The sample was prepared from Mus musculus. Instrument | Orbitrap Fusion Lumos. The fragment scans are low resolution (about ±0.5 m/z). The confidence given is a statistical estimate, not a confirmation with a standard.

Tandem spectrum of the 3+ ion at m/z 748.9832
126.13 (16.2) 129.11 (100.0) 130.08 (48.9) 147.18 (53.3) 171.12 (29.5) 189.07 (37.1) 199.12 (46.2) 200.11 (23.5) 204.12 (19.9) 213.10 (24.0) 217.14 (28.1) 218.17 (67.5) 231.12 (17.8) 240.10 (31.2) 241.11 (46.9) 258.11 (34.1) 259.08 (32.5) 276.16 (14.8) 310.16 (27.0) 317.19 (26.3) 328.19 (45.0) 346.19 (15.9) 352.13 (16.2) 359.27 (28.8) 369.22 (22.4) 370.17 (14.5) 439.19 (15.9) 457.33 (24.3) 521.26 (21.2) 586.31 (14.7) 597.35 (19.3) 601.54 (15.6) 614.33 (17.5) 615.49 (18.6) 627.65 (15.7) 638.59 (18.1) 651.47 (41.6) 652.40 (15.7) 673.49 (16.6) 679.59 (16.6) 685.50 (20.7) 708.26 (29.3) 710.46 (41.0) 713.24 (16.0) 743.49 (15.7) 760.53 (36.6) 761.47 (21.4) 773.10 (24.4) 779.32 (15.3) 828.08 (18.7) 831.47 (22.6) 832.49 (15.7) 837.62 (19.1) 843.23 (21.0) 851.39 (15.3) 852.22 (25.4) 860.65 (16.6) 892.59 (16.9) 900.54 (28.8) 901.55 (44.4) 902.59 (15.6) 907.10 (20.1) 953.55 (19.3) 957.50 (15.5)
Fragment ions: 129.11 is y1-H2O+, 147.18 is y1+, 189.07 is a2+, 199.12 is b2-H2O+, 217.14 is b2+, 218.17 is y2+, 317.19 is y3+, 328.19 is b3-H2O+, 346.19 is b3+, 615.49 is b10-H2O++, 760.53 is y7+, 761.47 is y7+ isotope, 831.47 is y8+, 900.54 is y9-H3PO4+
Putative peptide: ESEEEEKKEES(+79.97)AGEEQVAK
ID confidence: 95%
Alternative assignments: nothing close
Modifications: phosphorylation on S11
Molecular formula: C87H142N23O44P
Intensity explained: 33%
Cleavages seen: 7 of 18
Protein: Neurofilament light polypeptide (Nefl, P08551)
Taxon: Mus musculus
Observed mass: 2243.928 Da
Order taken from the database: E1-S2, E4-S11, G13-Q16